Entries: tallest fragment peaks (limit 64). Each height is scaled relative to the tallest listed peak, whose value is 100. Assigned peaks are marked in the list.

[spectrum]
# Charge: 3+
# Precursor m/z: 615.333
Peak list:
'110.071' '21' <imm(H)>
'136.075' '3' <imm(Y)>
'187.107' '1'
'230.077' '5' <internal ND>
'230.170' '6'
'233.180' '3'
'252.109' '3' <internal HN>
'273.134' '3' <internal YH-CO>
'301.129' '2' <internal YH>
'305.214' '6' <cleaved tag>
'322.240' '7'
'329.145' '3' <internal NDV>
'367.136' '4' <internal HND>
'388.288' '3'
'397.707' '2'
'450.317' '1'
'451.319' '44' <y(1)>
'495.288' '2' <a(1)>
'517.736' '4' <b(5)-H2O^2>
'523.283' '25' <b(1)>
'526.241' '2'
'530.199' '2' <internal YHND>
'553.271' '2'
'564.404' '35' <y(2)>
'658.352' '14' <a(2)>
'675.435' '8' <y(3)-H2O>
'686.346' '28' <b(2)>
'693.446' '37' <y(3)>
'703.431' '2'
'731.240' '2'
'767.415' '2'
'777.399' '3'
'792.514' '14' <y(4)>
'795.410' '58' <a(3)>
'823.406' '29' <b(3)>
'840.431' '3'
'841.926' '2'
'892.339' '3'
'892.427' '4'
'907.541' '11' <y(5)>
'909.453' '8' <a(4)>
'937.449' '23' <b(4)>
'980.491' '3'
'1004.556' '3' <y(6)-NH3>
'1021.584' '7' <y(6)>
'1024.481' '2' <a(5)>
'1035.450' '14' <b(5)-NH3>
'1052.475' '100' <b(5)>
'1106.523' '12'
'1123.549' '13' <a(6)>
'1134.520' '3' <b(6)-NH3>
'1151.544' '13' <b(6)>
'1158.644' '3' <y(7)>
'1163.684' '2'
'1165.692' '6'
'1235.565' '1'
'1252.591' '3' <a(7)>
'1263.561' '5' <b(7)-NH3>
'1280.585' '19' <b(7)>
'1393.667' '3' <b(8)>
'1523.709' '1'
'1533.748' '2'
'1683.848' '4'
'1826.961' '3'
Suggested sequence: [TMTpro]-W[Dioxidation]YHNDVELK[TMTpro], highly likely
Mods: a TMTpro tag on the N-terminus, dioxidation on W1 and a TMTpro tag on K9; Formula: C72[13C]14H128N16[15N]4O24; Intensity explained: 88%; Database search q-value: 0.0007; Taxon: Mus musculus; Order taken from the database: none

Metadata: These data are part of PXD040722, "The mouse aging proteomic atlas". Taxon: Mus musculus. Conditions of this sample: strain: C57BL/6J; genotype: wild type; mixed in run: ages 6, 15, 24 and 30 months. Digestion of the proteins employed trypsin. The instrument in this experiment was Orbitrap Fusion Lumos.